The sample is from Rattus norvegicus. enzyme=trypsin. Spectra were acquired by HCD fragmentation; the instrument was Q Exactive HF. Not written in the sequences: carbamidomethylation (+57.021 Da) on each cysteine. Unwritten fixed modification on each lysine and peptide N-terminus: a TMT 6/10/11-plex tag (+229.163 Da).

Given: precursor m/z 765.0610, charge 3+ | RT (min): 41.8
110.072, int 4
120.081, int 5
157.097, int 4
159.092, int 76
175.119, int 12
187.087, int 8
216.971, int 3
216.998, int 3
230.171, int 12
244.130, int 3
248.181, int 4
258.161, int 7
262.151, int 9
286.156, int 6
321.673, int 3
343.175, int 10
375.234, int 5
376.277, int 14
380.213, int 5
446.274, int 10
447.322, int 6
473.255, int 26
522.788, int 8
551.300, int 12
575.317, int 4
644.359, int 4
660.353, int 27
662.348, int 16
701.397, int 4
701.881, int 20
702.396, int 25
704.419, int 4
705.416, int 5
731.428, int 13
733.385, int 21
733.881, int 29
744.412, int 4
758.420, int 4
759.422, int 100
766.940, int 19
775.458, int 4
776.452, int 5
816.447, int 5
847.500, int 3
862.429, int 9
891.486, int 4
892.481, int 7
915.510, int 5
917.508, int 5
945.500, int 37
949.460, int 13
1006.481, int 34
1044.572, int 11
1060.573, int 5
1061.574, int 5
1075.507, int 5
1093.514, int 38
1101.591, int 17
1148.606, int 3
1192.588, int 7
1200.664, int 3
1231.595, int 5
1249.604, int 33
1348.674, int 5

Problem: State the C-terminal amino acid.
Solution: Arginine [R].

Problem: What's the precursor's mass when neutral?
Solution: 2292.161 Da; that is (m/z − 1.00728) times 3.

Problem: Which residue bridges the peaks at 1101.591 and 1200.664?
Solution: The interval measures 99.073 and matches valine (V), residue mass 99.068.

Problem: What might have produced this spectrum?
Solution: GTNTGVWVGVSGSEASEALSR
ID confidence: 99%

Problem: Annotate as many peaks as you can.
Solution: internal GV 157.10, imm W 159.09, y1 175.12, intact tag 230.17, internal GVS 244.13, internal VW-CO 258.16, y2 262.15, internal VW 286.16, internal GVW 343.18, y3 375.23, y4 446.27, y5 575.32, b5 660.35, y6 662.35, a6 731.43, y7 733.39, b6 759.42, y8 862.43, a7 917.51, b7 945.50, y9 949.46, y10 1006.48, b8 1044.57, y11-H2O 1075.51, y11 1093.51, b9 1101.59, y12 1192.59, b10 1200.66, y13-H2O 1231.60, y13 1249.60, y14 1348.67

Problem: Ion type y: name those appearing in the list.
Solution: y1, y2, y3, y4, y5, y6, y7, y8, y9, y10, y11, y12, y13 and y14.